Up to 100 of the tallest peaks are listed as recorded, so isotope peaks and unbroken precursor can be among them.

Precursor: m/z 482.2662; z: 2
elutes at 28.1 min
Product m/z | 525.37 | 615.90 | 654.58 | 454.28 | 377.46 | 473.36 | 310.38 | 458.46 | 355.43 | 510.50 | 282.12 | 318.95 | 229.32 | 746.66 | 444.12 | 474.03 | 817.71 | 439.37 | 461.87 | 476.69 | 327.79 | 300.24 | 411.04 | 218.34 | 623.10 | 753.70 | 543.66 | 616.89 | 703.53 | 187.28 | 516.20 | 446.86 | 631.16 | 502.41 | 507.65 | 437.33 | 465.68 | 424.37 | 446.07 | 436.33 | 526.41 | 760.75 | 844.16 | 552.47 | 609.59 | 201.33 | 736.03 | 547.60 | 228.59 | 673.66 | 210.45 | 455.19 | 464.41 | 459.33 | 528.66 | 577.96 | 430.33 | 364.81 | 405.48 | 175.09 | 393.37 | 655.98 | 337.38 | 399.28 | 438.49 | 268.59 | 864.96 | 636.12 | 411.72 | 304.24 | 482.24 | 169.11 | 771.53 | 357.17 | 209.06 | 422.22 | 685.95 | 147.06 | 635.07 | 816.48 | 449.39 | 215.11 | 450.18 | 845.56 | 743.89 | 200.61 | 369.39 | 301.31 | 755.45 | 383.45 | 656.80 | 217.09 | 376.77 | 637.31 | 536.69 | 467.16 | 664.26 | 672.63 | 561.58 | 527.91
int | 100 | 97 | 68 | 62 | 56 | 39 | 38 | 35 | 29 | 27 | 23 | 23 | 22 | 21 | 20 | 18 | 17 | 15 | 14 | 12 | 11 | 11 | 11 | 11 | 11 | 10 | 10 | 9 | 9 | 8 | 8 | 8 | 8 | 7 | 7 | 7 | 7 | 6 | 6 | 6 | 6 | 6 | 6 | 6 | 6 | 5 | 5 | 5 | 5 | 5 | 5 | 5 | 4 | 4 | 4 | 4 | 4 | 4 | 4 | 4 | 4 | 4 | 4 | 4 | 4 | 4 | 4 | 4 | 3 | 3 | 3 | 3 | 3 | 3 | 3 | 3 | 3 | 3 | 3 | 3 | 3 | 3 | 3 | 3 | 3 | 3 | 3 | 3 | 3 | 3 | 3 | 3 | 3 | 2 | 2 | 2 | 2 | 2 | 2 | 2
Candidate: [Gln->pyro-Glu]-QVVEAVHAK (almost certain, 99%)
Mods: cyclisation to pyroglutamate on the N-terminus | Chemical formula: C43H70N12O13 | Precursor mass error: -0.7 ppm | Explained intensity: 47% | Cleavages seen: 7 of 8 | Observed mass: 962.518 Da | Residues whose order the peaks leave open: Q1-V2
Ions assigned: y2-NH3 201.33, y2 218.34, b3 310.38, y6++ 327.79, y3-H2O 337.38, y3 355.43, y7++ 377.46, b4 439.37, y4 454.28, y4 isotope 455.19, precursor-H2O++ 473.36, b5 510.50, y5 525.37, y5 isotope 526.41, b6 609.59, y6 654.58, b7 746.66, y7 753.70, b8 817.71

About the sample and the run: The sample comes from Arabidopsis thaliana. Digestion: trypsin. Instrument: LTQ Orbitrap Elite, CID. MS2 resolution: low (0.5 m/z tolerance).